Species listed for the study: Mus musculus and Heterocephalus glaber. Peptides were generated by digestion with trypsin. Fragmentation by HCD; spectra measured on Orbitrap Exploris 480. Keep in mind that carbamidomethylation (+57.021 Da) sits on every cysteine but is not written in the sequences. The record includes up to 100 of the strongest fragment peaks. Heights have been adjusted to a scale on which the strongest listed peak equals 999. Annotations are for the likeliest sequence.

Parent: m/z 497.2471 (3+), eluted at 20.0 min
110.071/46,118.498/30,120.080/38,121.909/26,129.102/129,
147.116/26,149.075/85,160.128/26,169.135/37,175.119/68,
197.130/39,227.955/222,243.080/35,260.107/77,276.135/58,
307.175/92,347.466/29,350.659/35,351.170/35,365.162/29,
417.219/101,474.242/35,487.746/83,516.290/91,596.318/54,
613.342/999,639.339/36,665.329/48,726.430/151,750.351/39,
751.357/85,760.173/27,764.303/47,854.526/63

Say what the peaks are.
- 175.119: y(1) +R
- 417.219: y(3) +NQ
- 516.290: y(4) +V
- 613.342: y(5) +P
- 307.175: y(5) 2+
- 726.430: y(6) +L
- 854.526: y(7) +K
- 260.107: b(2) +MQ
- 764.303: b(6)
- 596.318: y(5)-NH3
- 243.080: b(2)-NH3
- 169.135: PV-CO internal
- 197.130: PV internal

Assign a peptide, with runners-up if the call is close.
MQNDM[Oxidation]KLPVNQR - confident

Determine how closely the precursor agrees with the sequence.
Calculated m/z 497.2465 implies an error of +1.2 ppm.

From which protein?
Mitochondrial dicarboxylate carrier (Slc25a10, A0AAX6RK40, Heterocephalus glaber), residues 127 to 138 (shared; other genes: 1).